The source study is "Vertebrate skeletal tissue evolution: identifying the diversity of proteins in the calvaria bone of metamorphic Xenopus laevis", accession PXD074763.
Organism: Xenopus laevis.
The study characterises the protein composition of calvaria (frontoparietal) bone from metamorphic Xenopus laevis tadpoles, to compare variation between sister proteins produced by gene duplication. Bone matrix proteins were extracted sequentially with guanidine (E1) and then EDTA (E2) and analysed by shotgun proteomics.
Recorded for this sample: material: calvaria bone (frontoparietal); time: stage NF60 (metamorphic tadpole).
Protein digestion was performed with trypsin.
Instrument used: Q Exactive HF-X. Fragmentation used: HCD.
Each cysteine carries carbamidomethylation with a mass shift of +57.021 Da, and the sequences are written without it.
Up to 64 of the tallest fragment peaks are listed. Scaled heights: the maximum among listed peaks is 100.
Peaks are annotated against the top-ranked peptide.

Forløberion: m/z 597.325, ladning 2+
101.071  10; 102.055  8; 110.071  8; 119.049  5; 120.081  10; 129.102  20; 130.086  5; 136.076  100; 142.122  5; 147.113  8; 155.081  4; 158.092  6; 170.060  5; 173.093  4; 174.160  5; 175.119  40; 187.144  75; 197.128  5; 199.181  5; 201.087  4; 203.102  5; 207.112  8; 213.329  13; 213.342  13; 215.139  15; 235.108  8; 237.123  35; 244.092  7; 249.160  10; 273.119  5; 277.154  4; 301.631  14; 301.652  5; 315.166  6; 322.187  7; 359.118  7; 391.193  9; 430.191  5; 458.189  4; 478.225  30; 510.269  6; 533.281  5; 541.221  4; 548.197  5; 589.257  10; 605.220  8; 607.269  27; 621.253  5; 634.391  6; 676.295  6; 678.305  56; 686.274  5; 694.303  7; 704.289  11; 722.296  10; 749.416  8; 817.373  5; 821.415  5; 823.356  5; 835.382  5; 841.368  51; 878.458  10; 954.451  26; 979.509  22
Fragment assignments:
147.113: y1
634.391: y6
749.416: y7
878.458: y8
979.509: y9
215.139: b2
835.382: b8
129.102: y1-H2O
130.086: y1-NH3
197.128: b2-H2O
817.373: b8-H2O
187.144: a2
102.055: immonium E
120.081: immonium F
Call: TITEDFAGLVK
Confidence: 99%
Intensity explained: 24%
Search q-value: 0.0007
Protein: Inter-alpha-trypsin inhibitor heavy chain H2 (XELAEV_18017852mg, A0A974DC81)
Residues: 225-235
Precursor neutral mass: 1192.635 Da
Stretches of unproven order: T1-I2, F6-G8, L9-V10